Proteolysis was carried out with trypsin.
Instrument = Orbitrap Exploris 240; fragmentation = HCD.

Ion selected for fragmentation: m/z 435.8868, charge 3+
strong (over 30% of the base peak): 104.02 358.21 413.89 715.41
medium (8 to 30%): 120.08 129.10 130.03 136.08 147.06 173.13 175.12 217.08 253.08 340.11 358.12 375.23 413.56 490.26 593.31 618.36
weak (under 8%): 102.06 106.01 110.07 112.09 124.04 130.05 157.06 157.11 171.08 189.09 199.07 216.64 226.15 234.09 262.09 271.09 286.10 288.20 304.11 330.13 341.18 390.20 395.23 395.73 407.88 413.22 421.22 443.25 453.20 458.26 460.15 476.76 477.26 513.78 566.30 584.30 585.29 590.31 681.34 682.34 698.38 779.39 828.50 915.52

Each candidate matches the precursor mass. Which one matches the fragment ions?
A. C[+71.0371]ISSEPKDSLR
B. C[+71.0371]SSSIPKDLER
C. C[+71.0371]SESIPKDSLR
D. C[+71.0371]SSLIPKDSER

C, that is, C[+71.0371]SESIPKDSLR. Totals of matched b and y ions: 8 for A, 3 for B, 12 for C and 3 for D.

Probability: 90%
Ion assignments: y1 at 175.12; y2 at 288.20; y3 at 375.23; y4 at 490.26; y5 at 618.36; y6 at 715.41; y6^2 at 358.21; y7 at 828.50; y8 at 915.52; y8^2 at 458.26; y10^2 at 566.30; b2 at 262.09; y1-H2O at 157.11; y6-NH3 at 698.38; y9-H2O^2 at 513.78; b4-H2O at 460.15; a1 at 147.06; a2 at 234.09; internal SES-H2O at 286.10; internal SES at 304.11; internal PKD at 341.18; imm(E) at 102.06; imm(R-NH3) at 112.09